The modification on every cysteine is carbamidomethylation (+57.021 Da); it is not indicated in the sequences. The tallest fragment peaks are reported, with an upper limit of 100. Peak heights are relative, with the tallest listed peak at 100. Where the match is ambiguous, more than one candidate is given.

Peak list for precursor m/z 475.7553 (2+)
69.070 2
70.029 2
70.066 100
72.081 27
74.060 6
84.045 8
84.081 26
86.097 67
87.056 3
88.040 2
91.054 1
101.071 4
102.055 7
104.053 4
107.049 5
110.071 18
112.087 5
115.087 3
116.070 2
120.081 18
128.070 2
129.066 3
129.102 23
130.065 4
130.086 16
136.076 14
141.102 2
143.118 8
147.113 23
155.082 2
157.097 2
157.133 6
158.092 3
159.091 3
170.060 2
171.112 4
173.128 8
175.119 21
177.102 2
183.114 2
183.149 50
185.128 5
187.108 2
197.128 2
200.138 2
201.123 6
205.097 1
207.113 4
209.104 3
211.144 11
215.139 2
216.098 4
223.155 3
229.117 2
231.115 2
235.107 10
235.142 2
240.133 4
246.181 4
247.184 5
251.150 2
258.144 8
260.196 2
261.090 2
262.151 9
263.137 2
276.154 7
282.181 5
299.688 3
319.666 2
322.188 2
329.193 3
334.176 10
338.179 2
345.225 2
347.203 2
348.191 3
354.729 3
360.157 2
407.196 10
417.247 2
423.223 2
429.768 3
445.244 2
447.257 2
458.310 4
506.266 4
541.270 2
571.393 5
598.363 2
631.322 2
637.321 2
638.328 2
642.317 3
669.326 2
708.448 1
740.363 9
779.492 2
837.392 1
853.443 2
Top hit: PIAYVMEK (secure, 99%)
Modified residues: none | Elemental formula: C44H71N9O12S | Calculated monoisotopic mass: 949.4943 Da | Precursor mass error: +1.8 ppm | Intensity explained: 66% | Bond coverage: 7 of 7 | Observed mass: 949.496 Da | Specificity: one end was not made by the enzyme
Peak annotations: immonium P (70.07); immonium L/I (86.10); a2 (183.15); immonium V (72.08); immonium K-NH3 (84.08); y1 (147.11); y1-H2O (129.10); y1-NH3 (130.09); immonium Y (136.08); b2 (211.14); internal-AYV (334.18); y3 (407.20); internal-AY (235.11); y6 (740.36); y2-H2O (258.14); immonium E-H2O (84.05); y2 (276.15); immonium E (102.06); internal-IA-CO (157.13); b3 (282.18); internal-IA (185.13); immonium M (104.05); y4 (506.27); internal-AY-CO (207.11); internal-IAY (348.19); internal-YV (263.14); internal-YV-CO (235.14); internal-ME (261.09); internal-VM (231.12); y5 (669.33); y7 (853.44); a4 (417.25); internal-IAYV (447.26); b4 (445.24); internal-VME (360.16)

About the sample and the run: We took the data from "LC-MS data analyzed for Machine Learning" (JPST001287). The biological material was derived from Mus musculus. Method study using machine learning to classify true peptide chromatographic peaks versus noise in LC-MS/MS data. Tryptic digests of a single mouse liver were analysed unlabelled for algorithm training and evaluation, and as a 1:1 mixture of light and heavy dimethyl-labelled peptides for a quantitative test. Conditions of this sample: strain: C57BL/6; material: liver; health: healthy adult male; extract: tryptic and Lys-C peptides. The digest was prepared with trypsin. The peptides were measured on Q Exactive.